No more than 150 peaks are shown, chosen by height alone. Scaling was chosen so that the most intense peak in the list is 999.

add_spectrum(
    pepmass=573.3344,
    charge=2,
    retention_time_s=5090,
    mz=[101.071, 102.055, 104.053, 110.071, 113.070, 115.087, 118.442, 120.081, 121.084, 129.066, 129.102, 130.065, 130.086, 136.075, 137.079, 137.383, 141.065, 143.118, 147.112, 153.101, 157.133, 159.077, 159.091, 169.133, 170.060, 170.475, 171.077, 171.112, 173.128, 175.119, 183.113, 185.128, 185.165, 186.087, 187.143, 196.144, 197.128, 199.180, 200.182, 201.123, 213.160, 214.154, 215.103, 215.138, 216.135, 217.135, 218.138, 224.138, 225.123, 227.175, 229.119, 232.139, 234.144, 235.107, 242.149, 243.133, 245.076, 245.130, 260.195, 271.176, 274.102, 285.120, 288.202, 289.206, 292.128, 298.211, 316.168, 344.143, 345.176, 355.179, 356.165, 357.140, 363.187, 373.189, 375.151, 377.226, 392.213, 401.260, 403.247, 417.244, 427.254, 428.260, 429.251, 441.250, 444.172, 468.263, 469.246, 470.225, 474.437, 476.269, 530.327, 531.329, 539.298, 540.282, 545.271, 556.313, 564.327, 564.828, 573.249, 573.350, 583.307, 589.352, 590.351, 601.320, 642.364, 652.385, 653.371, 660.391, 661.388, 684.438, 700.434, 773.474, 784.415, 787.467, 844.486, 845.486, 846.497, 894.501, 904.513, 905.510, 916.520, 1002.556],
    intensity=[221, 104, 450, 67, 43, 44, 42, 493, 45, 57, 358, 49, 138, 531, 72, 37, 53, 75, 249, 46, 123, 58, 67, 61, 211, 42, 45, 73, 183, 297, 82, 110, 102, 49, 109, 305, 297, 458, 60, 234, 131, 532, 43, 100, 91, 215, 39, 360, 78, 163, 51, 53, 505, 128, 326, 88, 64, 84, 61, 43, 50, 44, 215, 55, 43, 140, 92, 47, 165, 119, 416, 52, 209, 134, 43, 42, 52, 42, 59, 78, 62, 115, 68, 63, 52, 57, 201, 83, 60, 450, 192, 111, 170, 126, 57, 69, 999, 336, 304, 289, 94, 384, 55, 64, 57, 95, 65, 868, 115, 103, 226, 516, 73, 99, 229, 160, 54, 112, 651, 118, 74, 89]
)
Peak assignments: 101.071 -> a1; 102.055 -> imm. E; 104.053 -> imm. M; 129.102 -> y1-H2O; 130.086 -> y1-NH3; 147.112 -> y1; 157.133 -> int. LA-CO; 185.128 -> int. LA; 199.180 -> int. IL-CO; 200.182 -> int. IL-CO iso1; 214.154 -> a2; 215.138 -> int. LE-CO; 216.135 -> y2-H2O; 217.135 -> int. LM-CO; 218.138 -> int. LM-CO iso1; 224.138 -> b2-H2O; 225.123 -> b2-NH3; 227.175 -> int. IL; 234.144 -> y2; 242.149 -> b2; 243.133 -> int. LE; 245.130 -> int. LM; 298.211 -> int. LAI; 316.168 -> int. MLA; 345.176 -> y3-H2O; 355.179 -> b3-H2O; 356.165 -> b3-NH3; 363.187 -> y3; 373.189 -> b3; 427.254 -> int. AILE; 429.251 -> int. LMLA; 468.263 -> b4-H2O; 469.246 -> b4-NH3; 476.269 -> y4; 539.298 -> b5-H2O; 540.282 -> b5-NH3; 564.327 -> precursor-H2O 2+; 564.828 -> precursor-H2O 2+ iso1; 589.352 -> y5; 590.351 -> y5 iso1; 652.385 -> b6-H2O; 653.371 -> b6-NH3; 660.391 -> y6; 661.388 -> y6 iso1; 773.474 -> y7; 894.501 -> b8-H2O; 904.513 -> y8; 905.510 -> y8 iso1
ID: QLMLAILESK
Estimated confidence: very high
PTMs: none
Molecular formula: C51H92N12O15S
Theoretical neutral mass: 1144.6526 Da
Error: +1.5 ppm
Cleavages seen: 8 of 9
From protein: Uncharacterized protein (AXG93_2265s1120, A0A176WDM4)
Residues: 498-507
Measured neutral mass: 1144.654 Da

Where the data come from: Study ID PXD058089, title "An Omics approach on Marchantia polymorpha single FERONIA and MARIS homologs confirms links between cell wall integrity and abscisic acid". Species: Marchantia polymorpha. Experimental condition: run type: fraction series; material: thallus with rhizoids; pooled conditions: Tak-1, Tak-2, Mpfer-1, Mpmri-1; extract: strong cation exchange fractionation; fraction: SCX fraction 8. The enzyme used for digestion was trypsin. Mass spectrometer Q Exactive Plus, fragmentation HCD.